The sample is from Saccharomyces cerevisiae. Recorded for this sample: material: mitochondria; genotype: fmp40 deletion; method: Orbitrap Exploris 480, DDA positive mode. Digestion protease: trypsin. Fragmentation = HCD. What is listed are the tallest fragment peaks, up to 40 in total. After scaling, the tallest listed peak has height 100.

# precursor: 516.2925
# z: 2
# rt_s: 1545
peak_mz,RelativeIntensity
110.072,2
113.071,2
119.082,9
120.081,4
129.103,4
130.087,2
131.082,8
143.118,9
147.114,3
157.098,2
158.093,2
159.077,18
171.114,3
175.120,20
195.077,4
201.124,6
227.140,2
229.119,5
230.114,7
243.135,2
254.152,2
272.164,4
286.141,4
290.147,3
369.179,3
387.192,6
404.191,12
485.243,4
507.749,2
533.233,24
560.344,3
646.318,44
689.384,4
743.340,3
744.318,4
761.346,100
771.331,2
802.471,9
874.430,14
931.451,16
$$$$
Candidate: TQLELNSVK - 90%
Mods: none | Chemical formula: C44H78N12O16 | Calculated monoisotopic mass: 1030.5659 Da | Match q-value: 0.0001 | Taxon: Saccharomyces cerevisiae | Residues the ladder does not order: T1-Q2, L5-V8
Peak labels:
- 129.103: y1-H2O
- 130.087: y1-NH3
- 147.114: y1
- 230.114: b2
- 272.164: y5-NH3^2
- 560.344: y5
- 689.384: y6
- 802.471: y7